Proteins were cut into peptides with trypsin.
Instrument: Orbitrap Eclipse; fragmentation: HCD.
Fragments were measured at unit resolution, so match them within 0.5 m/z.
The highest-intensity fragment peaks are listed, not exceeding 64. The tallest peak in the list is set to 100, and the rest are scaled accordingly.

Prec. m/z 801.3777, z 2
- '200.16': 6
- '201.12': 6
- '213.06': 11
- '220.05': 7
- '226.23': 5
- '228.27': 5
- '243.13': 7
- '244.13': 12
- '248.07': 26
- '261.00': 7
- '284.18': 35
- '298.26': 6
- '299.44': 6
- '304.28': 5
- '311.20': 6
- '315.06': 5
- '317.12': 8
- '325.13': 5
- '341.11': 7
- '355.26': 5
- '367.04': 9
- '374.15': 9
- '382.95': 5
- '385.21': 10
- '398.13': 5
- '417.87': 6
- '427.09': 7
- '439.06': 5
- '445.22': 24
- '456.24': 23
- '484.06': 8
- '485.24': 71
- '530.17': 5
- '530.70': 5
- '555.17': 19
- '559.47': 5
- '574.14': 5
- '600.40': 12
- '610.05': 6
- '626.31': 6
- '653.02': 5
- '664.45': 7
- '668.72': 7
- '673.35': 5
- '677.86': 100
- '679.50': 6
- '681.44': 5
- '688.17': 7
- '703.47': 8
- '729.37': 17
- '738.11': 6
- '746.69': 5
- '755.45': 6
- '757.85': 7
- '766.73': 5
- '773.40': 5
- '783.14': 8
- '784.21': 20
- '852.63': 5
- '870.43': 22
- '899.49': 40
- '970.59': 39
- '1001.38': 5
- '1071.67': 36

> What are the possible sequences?
SC(+57.02)PGETAVAEDPAGLK
Posterior probability: 0.99
Also possible: -

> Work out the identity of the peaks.
y14^2 at 677.86, y5 at 485.24, y9 at 899.49, y10 at 970.59, y11 at 1071.67, b2 at 248.07, b8-18 at 784.21, y7 at 729.37, y6 at 600.40, a4 at 374.15, b7 at 703.47, y2-17 at 243.13, a2 at 220.05

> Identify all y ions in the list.
y5, y6, y7, y9, y10, y11 and y14.

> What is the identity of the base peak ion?
mz=677.86; ion=y14^2; description=the last 14 residues (PGETAVAEDPAGLK), charge 2+

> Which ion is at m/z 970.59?
m/z: 970.59 | Ion: y10 | Description: the last 10 residues (AVAEDPAGLK), charge 1+